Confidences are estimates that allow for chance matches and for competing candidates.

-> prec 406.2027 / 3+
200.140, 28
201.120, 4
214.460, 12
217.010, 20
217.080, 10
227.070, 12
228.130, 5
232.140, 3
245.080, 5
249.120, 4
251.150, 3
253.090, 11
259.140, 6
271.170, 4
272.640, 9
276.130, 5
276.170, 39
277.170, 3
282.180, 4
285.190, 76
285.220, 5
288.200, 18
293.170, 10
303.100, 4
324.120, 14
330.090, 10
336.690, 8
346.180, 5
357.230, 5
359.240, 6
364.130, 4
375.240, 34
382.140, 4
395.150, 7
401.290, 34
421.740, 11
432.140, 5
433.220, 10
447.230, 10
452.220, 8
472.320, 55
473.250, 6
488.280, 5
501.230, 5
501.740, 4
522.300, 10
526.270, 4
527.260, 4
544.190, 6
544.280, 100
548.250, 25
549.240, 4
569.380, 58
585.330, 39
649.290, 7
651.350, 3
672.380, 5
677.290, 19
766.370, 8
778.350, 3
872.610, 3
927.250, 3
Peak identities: 276.170 (y2), 375.240 (y3), 522.300 (y4), 651.350 (y5), 766.370 (y6), 452.220 (y7++), 544.280 (y9++), 259.140 (y2-NH3), 357.230 (y3-H2O), 433.220 (b4-H2O), 548.250 (b5-H2O), 677.290 (b6-H2O)
Best candidate: EAIHDEFVTR (prob. 0.99)
PTMs: none
Molecular formula: C53H81N15O18
Bonds covered: 7 of 9
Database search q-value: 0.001
Neutral mass: 1215.586 Da
Peptide ends: one end was not made by the enzyme

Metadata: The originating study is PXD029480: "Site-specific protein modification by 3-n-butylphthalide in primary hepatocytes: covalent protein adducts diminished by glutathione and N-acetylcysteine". Sample from Rattus norvegicus. The study compares the hepatotoxicity of 3-n-butylphthalide and its major metabolites in primary human and rat hepatocytes, and maps covalent protein adducts formed by the reactive metabolite 3-OH-NBP. It also tests whether glutathione or N-acetylcysteine reduces these adducts. The single deposited run appears to be a control sample from rat hepatocytes. Primary rat hepatocyte proteins digested and analysed by LC-MS/MS on a Q Exactive HF-X to identify 3-OH-NBP-modified Cys, Lys and Ser sites. Proteolysis: trypsin. The spectra were recorded on Q Exactive HF-X.